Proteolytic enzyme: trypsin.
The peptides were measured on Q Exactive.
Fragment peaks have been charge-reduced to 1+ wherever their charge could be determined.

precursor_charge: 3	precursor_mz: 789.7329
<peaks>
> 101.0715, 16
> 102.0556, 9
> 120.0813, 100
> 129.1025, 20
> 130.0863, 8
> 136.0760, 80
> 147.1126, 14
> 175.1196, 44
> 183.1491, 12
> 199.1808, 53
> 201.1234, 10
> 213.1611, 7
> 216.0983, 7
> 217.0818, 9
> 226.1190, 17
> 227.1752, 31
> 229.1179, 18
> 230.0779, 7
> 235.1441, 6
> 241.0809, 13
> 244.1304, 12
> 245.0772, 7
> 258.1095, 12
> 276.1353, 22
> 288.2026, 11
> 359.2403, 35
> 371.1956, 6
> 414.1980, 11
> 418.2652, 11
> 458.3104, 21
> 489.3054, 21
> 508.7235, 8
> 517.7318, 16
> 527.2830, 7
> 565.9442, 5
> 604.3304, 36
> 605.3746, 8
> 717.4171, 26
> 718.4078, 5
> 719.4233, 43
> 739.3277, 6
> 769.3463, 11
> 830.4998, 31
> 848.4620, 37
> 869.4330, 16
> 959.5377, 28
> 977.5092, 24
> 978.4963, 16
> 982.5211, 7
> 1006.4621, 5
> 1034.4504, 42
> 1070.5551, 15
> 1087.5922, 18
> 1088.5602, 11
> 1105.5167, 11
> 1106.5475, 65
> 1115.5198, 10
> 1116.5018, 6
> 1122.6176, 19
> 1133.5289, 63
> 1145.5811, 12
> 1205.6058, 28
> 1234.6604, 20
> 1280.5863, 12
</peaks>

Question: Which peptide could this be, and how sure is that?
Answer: EDSSRPFSQVFQELIDAATVK (very strong, 99%)

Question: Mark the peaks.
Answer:
m/z 101.07: immonium Q
m/z 102.06: a1
m/z 120.08: immonium F
m/z 129.10: y1-H2O
m/z 130.09: y1-NH3
m/z 147.11: y1
m/z 199.18: int. LI-CO
m/z 201.12: y4-NH3^2+
m/z 216.10: int. SQ
m/z 217.08: a2
m/z 226.12: int. AAT-H2O
m/z 227.18: int. LI
m/z 229.12: int. ID
m/z 244.13: int. AAT
m/z 245.08: b2
m/z 258.11: int. QE
m/z 276.14: int. FQ
m/z 371.20: int. QEL
m/z 418.27: y4
m/z 489.31: y5
m/z 508.72: b9-H2O^2+
m/z 517.73: b9^2+
m/z 604.33: y6
m/z 717.42: y7
m/z 769.35: b13^2+
m/z 830.50: y8
m/z 848.46: y15^2+
m/z 959.54: y9
m/z 1006.46: a9
m/z 1034.45: b9
m/z 1070.56: y10-NH3
m/z 1087.59: y10
m/z 1115.52: b10-H2O
m/z 1116.50: b10-NH3
m/z 1133.53: b10
m/z 1234.66: y11
m/z 1280.59: b11